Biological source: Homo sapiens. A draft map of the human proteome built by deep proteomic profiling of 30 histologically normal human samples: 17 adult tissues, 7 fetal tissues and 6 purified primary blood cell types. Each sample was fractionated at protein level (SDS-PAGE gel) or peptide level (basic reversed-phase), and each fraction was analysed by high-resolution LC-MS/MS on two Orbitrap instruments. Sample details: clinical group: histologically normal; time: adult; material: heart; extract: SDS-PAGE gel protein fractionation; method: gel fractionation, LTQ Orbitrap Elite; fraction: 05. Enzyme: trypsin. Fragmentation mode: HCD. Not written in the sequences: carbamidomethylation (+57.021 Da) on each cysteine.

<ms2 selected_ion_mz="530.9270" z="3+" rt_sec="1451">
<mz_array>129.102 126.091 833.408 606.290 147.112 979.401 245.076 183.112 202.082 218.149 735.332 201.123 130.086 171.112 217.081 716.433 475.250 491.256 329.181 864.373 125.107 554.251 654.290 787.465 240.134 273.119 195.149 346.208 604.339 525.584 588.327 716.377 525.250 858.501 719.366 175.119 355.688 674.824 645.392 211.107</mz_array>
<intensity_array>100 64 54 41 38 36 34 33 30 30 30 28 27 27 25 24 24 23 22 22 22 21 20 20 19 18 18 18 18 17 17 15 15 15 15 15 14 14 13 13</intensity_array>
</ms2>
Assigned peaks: y1-18 = 129.102, y5 = 606.290, y1 = 147.112, y8 = 979.401, y2 = 218.149, y6 = 735.332, y2-17 = 201.123, y1-17 = 130.086, b1 = 171.112, y4 = 475.250, y3-17 = 329.181, y7 = 864.373, y9^2 = 554.251, y11^2 = 654.290, y3 = 346.208, precursor-17^3 isotope = 525.584, precursor-17^3 = 525.250, b6-17^2 = 355.688
Best candidate: (ac)-KLAEKDEEMEQAK 0.99
Elemental formula: C66H111N17O26S
Precursor error: -1.0 ppm
Matched intensity: 51%
Cleavages seen: 11 of 12